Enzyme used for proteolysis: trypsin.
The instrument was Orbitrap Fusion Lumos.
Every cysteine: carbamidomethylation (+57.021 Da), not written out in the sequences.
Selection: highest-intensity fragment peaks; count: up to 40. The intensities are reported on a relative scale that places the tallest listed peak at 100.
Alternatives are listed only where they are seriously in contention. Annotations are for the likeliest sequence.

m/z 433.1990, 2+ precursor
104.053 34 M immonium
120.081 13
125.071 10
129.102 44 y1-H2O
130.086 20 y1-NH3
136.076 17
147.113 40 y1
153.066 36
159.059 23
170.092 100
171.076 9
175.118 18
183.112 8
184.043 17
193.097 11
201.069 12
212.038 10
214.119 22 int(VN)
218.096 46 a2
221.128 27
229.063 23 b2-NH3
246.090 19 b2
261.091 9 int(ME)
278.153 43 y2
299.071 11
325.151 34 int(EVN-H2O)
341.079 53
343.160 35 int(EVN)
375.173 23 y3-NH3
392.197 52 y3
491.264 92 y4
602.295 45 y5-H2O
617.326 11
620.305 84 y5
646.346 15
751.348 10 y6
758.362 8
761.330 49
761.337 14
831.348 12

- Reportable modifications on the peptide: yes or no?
  No, nothing to report.

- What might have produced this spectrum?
  NMEVNMK, 0.99